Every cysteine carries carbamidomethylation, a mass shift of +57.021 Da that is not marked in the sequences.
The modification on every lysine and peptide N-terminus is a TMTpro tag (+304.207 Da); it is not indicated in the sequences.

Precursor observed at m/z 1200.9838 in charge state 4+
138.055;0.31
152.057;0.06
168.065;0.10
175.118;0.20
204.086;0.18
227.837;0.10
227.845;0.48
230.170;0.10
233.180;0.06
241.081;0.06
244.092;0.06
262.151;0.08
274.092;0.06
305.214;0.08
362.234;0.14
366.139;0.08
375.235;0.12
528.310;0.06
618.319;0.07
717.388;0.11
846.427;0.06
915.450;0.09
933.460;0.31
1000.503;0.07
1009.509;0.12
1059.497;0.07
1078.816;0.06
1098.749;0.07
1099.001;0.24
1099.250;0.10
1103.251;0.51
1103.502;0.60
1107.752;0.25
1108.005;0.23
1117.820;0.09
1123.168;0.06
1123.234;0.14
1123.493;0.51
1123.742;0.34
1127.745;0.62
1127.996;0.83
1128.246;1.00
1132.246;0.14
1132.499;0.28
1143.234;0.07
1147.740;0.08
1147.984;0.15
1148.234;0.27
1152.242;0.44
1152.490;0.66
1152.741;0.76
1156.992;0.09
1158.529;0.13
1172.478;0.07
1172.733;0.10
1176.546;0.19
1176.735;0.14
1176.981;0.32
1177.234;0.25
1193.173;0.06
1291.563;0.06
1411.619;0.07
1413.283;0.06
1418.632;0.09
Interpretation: GPS[+79.9663]QEEEDNHS[+79.9663]DEEDRAS[+79.9663]EPKS[+79.9663]QDQDSEVNELSR
Estimated probability: 85%
Modifications: phosphorylation on S3, phosphorylation on S11, phosphorylation on S18 and phosphorylation on S22
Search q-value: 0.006
Protein: Zinc finger CCCH domain-containing protein 18 (ZC3H18, Q86VM9)
Location: 57-90
Organism: Homo sapiens
Neutral mass: 4799.906 Da
What each peak is: 175.118 = y1 | 262.151 = y2 | 375.235 = y3 | 618.319 = y5 | 717.388 = y6 | 846.427 = y7 | 933.460 = y8 | 1176.546 = y10 | 1291.563 = y11 | 362.234 = b1 | 915.450 = y8-18 | 1009.509 = y15-98^2+ | 528.310 = b3-98 | 1158.529 = b8-98 | 305.214 = tag ion

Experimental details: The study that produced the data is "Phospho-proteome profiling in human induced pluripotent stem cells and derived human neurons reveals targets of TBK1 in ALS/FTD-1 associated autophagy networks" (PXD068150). The sample was taken from Homo sapiens. Sample details: method: TMTpro 18-plex, Orbitrap HCD MS2. The protease used was trypsin. Which fragmentation method? HCD.